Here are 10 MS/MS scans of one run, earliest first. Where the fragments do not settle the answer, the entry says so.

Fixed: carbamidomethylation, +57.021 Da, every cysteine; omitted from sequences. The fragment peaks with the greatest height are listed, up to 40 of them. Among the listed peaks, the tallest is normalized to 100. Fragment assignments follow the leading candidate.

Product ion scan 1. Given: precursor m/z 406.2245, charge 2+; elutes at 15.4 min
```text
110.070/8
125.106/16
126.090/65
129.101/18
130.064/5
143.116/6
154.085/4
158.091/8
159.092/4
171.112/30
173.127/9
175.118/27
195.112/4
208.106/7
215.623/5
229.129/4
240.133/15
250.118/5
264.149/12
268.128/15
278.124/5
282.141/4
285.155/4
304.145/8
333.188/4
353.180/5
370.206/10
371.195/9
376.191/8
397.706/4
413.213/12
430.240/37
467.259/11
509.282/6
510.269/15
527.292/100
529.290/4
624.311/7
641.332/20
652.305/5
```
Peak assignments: {"y1 +R": 175.118, "y3 +SA": 333.188, "y4 +P": 430.240, "y4 2+": 215.623, "y5 +P": 527.292, "y5 2+": 264.149, "y6 +N": 641.332, "b1 +(+42.01)-K": 171.112, "b2 +N": 285.155, "b4 2+ +PP": 240.133, "y1-NH3": 158.091, "y2-NH3": 229.129, "y4-NH3": 413.213, "y5-H2O": 509.282, "y5-NH3": 510.269, "y6-NH3": 624.311, "b2-NH3": 268.128, "a1": 143.116, "parent-NH3 2+": 397.706, "internal PP": 195.112, "internal PPS": 282.141, "internal PPSA": 353.180}
Best hit: (+42.01)-KNPPSAR (highly likely, 95%)
Formula: C34H58N12O11
Calculated mass: 810.4348 Da
Precursor mass error: -0.4 ppm
Protein's organism: Mus musculus

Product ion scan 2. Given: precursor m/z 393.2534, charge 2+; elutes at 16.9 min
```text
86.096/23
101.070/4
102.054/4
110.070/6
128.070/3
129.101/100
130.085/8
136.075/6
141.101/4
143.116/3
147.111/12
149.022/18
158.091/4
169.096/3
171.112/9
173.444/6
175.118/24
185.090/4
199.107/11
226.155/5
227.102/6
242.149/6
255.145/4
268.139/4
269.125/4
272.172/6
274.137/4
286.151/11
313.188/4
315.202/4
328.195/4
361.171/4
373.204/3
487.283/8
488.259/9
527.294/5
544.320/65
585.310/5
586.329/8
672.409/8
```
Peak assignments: {"y1 +R": 175.118, "y5": 544.320, "y6 +K": 672.409, "y1-NH3": 158.091, "y2-NH3": 286.151, "y5-NH3": 527.294, "y6-NH3 2+": 328.195, "internal GAI": 242.149, "internal AIQ": 313.188, "imm L/I": 86.096, "imm Q": 101.070}
Best hit: LKGAIQR (about even, 60%)

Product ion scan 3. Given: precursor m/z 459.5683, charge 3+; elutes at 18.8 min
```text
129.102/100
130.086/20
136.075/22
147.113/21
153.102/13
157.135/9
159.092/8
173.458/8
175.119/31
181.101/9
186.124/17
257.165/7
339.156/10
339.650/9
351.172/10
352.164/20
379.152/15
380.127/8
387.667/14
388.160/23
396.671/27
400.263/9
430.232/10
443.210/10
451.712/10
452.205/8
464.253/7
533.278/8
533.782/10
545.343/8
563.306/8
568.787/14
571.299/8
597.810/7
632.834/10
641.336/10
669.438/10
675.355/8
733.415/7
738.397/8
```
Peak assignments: none
Best hit: no peptide assigned

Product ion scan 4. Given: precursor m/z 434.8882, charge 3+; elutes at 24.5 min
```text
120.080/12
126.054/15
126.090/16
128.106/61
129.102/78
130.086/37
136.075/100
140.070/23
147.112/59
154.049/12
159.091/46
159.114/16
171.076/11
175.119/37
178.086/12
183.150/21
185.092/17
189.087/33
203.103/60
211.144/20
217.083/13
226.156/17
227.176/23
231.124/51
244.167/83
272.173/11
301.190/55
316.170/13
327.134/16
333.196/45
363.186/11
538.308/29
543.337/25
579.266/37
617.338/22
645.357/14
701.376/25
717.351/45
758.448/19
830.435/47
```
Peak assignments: {"y1 +K": 147.112, "y2 +W": 333.196, "y4 +PL": 543.337, "y4 2+": 272.173, "b2 +SE": 217.083, "y1-NH3": 130.086, "y2-NH3": 316.170, "b5-H2O": 579.266, "a2": 189.087, "imm Y": 136.075, "imm W": 159.091}
Best hit: SEDKHYPLWK (more likely than not, 70%)

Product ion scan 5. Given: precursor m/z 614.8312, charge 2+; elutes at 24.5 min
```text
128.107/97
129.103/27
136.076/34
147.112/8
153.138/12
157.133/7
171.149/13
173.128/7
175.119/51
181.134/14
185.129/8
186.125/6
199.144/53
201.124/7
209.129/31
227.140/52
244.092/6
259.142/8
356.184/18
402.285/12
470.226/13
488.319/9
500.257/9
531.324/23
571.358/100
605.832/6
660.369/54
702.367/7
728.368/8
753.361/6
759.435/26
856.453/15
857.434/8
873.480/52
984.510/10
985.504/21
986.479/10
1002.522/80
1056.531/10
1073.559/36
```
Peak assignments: none
Best hit: not identified

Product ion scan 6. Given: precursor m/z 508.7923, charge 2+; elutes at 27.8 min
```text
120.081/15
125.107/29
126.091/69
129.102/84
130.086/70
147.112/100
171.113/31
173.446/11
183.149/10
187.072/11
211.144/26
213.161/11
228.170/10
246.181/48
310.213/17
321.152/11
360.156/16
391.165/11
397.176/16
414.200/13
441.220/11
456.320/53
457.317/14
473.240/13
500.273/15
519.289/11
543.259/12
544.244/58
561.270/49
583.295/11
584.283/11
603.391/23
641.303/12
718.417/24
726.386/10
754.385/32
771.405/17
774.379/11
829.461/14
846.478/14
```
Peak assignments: {"y1 +K": 147.112, "y2 +V": 246.181, "y4 +PL": 456.320, "y5 +F": 603.391, "y6 +D": 718.417, "y7 +Q": 846.478, "b1 +(+42.01)-K": 171.113, "b3 +QD": 414.200, "b4 +F": 561.270, "b6 +PL": 771.405, "y1-H2O": 129.102, "y1-NH3": 130.086, "y2-H2O": 228.170, "y7-NH3": 829.461, "b3-NH3": 397.176, "b4-H2O": 543.259, "b4-NH3": 544.244, "b5-NH3": 641.303, "b5-NH3 2+": 321.152, "b6-NH3": 754.385, "parent-NH3 2+": 500.273, "internal PL-CO": 183.149, "internal PL": 211.144, "internal LV": 213.161, "internal PLV": 310.213, "internal DFP": 360.156, "internal QDF": 391.165, "internal DFPL": 473.240, "imm F": 120.081}
Best hit: (+42.01)-KQDFPLVK (almost certain, 99%)
Formula: C48H77N11O13
Calculated mass: 1015.5702 Da
Precursor mass error: -0.2 ppm
Protein's organism: Mus musculus

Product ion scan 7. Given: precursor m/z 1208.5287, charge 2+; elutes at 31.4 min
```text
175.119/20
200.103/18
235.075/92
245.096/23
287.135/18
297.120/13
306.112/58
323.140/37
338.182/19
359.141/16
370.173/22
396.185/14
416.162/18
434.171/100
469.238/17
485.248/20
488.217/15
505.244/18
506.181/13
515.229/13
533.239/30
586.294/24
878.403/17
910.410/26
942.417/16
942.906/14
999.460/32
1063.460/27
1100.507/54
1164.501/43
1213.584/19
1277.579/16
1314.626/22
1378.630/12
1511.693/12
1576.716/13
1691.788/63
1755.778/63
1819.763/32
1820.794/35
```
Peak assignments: none
Best hit: no confident match

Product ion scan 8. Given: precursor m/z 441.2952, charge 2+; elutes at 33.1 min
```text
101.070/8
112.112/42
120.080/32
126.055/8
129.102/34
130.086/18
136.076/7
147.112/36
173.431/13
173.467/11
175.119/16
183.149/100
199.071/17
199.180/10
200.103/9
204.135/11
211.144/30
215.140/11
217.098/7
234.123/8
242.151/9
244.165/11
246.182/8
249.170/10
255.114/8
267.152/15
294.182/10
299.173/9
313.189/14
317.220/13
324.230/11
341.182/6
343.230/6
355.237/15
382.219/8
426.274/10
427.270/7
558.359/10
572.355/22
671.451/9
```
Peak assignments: {"y1 +K": 147.112, "y2 +K(+42.01)": 317.220, "y5 +GAL": 558.359, "y6 +L": 671.451, "b2 +LP": 211.144, "b3 +L": 324.230, "y1-H2O": 129.102, "y1-NH3": 130.086, "a2": 183.149, "internal LGA": 242.151, "internal ALK(+42.01)": 355.237}
Best hit: LPLGALK(+42.01)K (about even, 50%)

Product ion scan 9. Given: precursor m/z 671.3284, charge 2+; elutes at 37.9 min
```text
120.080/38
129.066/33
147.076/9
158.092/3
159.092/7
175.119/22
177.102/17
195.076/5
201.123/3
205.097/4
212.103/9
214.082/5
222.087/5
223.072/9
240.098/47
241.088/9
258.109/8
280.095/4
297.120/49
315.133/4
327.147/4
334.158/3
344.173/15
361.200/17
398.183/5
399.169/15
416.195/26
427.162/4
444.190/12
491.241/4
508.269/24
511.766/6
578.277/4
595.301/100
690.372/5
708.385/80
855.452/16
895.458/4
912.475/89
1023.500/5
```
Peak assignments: none
Best hit: unknown

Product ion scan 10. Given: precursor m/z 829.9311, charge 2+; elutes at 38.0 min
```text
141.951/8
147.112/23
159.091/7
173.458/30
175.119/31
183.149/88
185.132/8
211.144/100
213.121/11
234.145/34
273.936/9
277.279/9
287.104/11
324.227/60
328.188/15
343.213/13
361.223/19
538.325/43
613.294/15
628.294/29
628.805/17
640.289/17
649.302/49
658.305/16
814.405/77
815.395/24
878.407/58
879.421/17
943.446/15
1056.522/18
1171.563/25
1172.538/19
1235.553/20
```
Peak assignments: none
Best hit: unknown

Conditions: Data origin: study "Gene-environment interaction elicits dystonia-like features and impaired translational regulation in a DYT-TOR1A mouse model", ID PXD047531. Sample from Mus musculus. Tissue lysed in RIPA buffer, acetone precipitated, reduced and alkylated, separated by SDS-PAGE, each lane cut into 15 slices and digested in-gel with trypsin; nanoLC-MS/MS on Orbitrap Fusion, 30 min C18 gradient, HCD, data-dependent label-free acquisition. The sample: material: cerebral cortex; treatment: naive (no nerve injury); fraction: 5. The digestion used trypsin. Precursors were fragmented using HCD; instrument: Orbitrap Fusion.